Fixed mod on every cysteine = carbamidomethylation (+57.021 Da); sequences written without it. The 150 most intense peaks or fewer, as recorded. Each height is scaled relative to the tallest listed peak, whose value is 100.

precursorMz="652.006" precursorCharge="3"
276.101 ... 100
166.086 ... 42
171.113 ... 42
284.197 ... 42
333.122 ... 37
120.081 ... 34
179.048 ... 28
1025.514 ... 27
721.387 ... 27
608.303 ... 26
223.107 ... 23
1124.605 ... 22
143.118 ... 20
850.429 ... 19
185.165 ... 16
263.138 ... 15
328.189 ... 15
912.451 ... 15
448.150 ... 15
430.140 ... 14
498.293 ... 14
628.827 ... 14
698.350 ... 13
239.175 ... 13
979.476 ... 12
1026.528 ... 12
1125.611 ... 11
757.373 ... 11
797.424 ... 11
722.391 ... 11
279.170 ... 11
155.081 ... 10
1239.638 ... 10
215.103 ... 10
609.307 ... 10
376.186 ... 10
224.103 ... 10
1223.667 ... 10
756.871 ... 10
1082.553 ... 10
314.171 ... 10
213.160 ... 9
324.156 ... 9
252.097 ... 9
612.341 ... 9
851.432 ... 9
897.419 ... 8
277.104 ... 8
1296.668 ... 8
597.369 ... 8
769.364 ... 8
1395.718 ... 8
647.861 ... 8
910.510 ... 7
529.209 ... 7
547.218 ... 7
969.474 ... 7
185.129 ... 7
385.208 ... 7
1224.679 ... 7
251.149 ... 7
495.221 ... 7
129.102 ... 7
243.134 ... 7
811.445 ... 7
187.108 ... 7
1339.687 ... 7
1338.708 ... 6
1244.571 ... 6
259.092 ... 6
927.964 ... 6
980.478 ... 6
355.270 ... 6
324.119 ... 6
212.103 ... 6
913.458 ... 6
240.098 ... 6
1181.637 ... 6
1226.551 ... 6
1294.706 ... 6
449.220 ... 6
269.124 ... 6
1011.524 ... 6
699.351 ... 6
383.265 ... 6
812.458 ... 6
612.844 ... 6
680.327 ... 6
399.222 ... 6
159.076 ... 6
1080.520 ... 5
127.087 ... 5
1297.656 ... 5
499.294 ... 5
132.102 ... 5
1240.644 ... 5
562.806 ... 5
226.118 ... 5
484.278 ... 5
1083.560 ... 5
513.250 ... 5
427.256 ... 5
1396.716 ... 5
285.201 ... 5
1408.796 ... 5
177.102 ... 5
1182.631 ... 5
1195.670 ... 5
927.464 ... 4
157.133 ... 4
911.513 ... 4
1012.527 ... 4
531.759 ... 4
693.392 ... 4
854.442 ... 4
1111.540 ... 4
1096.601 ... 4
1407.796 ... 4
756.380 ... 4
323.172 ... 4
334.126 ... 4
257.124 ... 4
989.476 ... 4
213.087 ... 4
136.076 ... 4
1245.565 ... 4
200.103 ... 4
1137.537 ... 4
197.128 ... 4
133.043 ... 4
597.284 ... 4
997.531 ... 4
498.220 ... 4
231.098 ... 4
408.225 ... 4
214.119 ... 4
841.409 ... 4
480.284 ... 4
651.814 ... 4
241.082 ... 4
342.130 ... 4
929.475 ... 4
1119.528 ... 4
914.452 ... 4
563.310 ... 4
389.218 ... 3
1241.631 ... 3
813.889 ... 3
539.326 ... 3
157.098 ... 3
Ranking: {"VAIVDVIDQNRALVDGPC": "very high, 99%"}
Protein match: Large ribosomal subunit protein eL14 (RPL14, P50914) | Location: 25-42 | Protein's organism: Homo sapiens | Neutral mass: 1952.996 Da
Marked peaks: Imm-C(cam) (133.04), a(2) (143.12), b(2) (171.11), y(1) (179.05), y(2) (276.10), y(2) 13C (277.10), b(3) (284.20), b(3) 13C (285.20), internal-VDV (314.17), internal-IVD (328.19), y(3) (333.12), y(3) 13C (334.13), a(4) (355.27), b(4) (383.27), internal-LVDG (385.21), internal-AIVD (399.22), internal-IVDV (427.26), y(4)-H2O (430.14), y(4) (448.15), b(5)-H2O (480.28), b(5) (498.29), b(5) 13C (499.29), y(5)-H2O (529.21), y(5) (547.22), b(11)++ (612.34), b(11)++ 13C (612.84), b(12)++ (647.86), b(15)++ (811.45), y(17)++ (927.96), y(10)-H2O (1111.54), b(11) (1223.67), b(11) 13C (1224.68), y(11)-H2O (1226.55), y(11) (1244.57), y(11) 13C (1245.57), b(12) (1294.71), b(13) (1407.80), b(13) 13C (1408.80)

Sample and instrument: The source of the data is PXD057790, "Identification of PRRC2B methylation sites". The sample material stems from Homo sapiens. The study asks whether arginines in the RG-rich regions of the human RNA-binding protein PRRC2B are methylated. HA-tagged PRRC2B was immunoprecipitated from transfected HEK 293T cells, digested with chymotrypsin and analysed by LC-MS/MS to map methylated arginines. Sample details: strain: HEK 293T; extract: chymotrypsin digest. Protein digestion was performed with chymotrypsin. MS2 spectra: HCD, acquired on Q Exactive.